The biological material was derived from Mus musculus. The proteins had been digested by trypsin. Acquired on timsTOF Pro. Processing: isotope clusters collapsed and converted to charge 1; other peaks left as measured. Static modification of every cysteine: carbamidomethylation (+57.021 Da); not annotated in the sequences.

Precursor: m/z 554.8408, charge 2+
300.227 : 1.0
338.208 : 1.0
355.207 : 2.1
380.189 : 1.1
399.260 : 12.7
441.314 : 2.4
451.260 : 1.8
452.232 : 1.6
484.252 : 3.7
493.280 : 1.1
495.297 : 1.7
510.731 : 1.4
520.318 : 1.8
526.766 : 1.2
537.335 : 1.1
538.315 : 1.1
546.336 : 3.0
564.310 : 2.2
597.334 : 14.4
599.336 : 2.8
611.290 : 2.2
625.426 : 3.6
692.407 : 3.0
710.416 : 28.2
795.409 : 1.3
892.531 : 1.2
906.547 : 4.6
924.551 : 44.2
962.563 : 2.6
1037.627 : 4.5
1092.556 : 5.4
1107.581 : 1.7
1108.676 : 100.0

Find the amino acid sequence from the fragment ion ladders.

At charge 2+, a precursor m/z of 554.8408 gives a neutral mass of 1107.667 Da.

The y ladder begins at 19.018 (water plus a proton) and is read from the C-terminus:
y 355.207: +336.189 = an unresolved gap
y 484.252: +129.045 = E
y 597.334: +113.082 = L/I
y 710.416: +113.082 = L/I
y 924.551: +214.135 = a gap that could be L/I + T
y 1037.627: +113.076 = L/I
Whole peptide (MH+) minus the last y ion: 71.05 = A

In the b series, reading runs from the N-terminus and begins at a proton (1.007):
b 399.260: +398.253 = an unresolved gap
b 625.426: +226.166 = a gap consistent with L/I + L/I
b 962.563: +337.137 = an unresolved gap
The whole peptide (MH+ - H2O) lies 128.10 above the last b ion, matching K

Across the two ladders, b 962.563 to the complement of y 355.207: 208.09 = a gap that could be A + H

Combined: AL<214.135>LLE<208.09>K. These steps give only the mass of each gap. L = Leu or Ile.

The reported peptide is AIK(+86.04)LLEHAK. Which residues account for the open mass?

- K(+86.04): calculated 214.132, observed 214.135
- HA: calculated 208.096, observed 208.09
The peptide's calculated mass is 1107.665 Da.

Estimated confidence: 0.90
Fragment matches: 355.21: y(3), 484.25: y(4), 597.33: y(5), 710.42: y(6), 924.55: y(7), 1037.63: y(8), 399.26: b(3), 625.43: b(5), 962.56: b(8), 692.41: y(6)-H2O, 380.19: int. LEH